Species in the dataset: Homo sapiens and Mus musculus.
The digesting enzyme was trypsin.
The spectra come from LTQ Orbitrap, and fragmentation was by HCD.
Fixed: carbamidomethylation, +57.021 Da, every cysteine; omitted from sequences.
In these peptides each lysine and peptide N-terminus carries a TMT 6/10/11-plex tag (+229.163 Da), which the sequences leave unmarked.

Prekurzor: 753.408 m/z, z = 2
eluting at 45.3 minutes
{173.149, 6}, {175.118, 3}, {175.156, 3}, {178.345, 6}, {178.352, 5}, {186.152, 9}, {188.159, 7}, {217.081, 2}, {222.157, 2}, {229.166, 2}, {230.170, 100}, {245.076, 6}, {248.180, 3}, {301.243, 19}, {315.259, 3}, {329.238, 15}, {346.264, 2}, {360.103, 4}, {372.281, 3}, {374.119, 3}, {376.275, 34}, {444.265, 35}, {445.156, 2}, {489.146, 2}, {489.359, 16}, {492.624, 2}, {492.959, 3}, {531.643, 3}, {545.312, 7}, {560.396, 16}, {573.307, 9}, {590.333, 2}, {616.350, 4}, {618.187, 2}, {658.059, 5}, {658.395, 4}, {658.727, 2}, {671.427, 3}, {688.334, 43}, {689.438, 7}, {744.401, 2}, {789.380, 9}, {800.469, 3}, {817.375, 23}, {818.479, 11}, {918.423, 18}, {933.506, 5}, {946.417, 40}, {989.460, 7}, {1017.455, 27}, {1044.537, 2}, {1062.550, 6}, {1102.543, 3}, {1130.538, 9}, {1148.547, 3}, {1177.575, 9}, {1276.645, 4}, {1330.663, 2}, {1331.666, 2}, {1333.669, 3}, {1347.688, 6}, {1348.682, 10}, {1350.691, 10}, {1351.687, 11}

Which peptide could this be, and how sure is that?
  VDEDEEALK, probability 0.99

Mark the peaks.
internal DE-CO (217.081) | intact tag (230.170) | internal DE (245.076) | a1 (301.243) | b1 (329.238) | internal DED (360.103) | internal EDE (374.119) | y1 (376.275) | b2 (444.265) | internal DEEA (445.156) | internal DEDE (489.146) | y2 (489.359) | a3 (545.312) | y3 (560.396) | b3 (573.307) | y4-H2O (671.427) | b4 (688.334) | y4 (689.438) | precursor-H2O(2+) (744.401) | a5 (789.380) | y5-H2O (800.469) | b5 (817.375) | y5 (818.479) | a6 (918.423) | y6 (933.506) | b6 (946.417) | a7 (989.460) | b7 (1017.455) | y7-H2O (1044.537) | y7 (1062.550) | a8 (1102.543) | b8 (1130.538) | y8 (1177.575)

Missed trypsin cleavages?
Count: 0.

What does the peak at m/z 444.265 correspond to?
m/z 444.265: b2, the first 2 residues (VD), charge 1+.

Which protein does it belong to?
Charged multivesicular body protein 4a (CHMP4A, Q9BY43, Homo sapiens), residues 207 to 215.

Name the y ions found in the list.
y1, y2, y3, y4, y5, y6, y7 and y8.